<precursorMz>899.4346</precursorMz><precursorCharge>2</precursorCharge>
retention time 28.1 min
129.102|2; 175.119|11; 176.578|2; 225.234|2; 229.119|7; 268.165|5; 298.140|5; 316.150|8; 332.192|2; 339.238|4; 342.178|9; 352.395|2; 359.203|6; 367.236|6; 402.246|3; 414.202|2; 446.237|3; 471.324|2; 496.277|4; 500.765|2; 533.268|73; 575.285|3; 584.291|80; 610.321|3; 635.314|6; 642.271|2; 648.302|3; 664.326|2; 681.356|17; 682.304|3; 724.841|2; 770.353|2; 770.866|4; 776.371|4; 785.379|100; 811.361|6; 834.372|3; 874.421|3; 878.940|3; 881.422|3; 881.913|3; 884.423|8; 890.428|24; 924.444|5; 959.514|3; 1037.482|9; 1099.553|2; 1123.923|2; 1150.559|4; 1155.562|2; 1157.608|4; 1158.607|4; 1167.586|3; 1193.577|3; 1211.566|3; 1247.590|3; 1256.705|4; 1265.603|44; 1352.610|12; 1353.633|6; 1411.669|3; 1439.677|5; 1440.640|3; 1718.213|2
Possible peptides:
1) IDSISDSRLYDSSPSR [confident, 99%]
Modified residues: none | Measured neutral mass: 1796.855 Da | Residues whose order the peaks leave open: I1-D2, I4-D6, S7-R8, P14-S15
Peak labels:
129.102|2 = ?; 175.119|11 = y(1); 176.578|2 = ?; 225.234|2 = ?; 229.119|7 = b(2); 268.165|5 = ?; 298.140|5 = b(3)-H2O; 316.150|8 = b(3); 332.192|2 = ?; 339.238|4 = ?; 342.178|9 = y(3)-NH3; 352.395|2 = ?; 359.203|6 = y(3); 367.236|6 = ?; 402.246|3 = ?; 414.202|2 = ?; 446.237|3 = y(4); 471.324|2 = ?; 496.277|4 = ?; 500.765|2 = ?; 533.268|73 = y(5); 575.285|3 = y(10)-H2O^2; 584.291|80 = y(10)^2; 610.321|3 = ?; 635.314|6 = ?; 642.271|2 = ?; 648.302|3 = y(6); 664.326|2 = ?; 681.356|17 = ?; 682.304|3 = ?; 724.841|2 = ?; 770.353|2 = ?; 770.866|4 = ?; 776.371|4 = y(14)-H2O^2; 785.379|100 = y(14)^2; 811.361|6 = y(7); 834.372|3 = y(15)-NH3^2; 874.421|3 = b(8); 878.940|3 = ?; 881.422|3 = ?; 881.913|3 = ?; 884.423|8 = ?; 890.428|24 = p-H2O^2; 924.444|5 = y(8); 959.514|3 = ?; 1037.482|9 = ?; 1099.553|2 = ?; 1123.923|2 = ?; 1150.559|4 = ?; 1155.562|2 = ?; 1157.608|4 = ?; 1158.607|4 = ?; 1167.586|3 = y(10); 1193.577|3 = ?; 1211.566|3 = ?; 1247.590|3 = b(11)-H2O; 1256.705|4 = ?; 1265.603|44 = b(11); 1352.610|12 = ?; 1353.633|6 = ?; 1411.669|3 = a(13); 1439.677|5 = b(13); 1440.640|3 = ?; 1718.213|2 = ?

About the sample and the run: Sample conditions: run type: standard. Fragmentation used: HCD. The sample consists of synthetic peptides.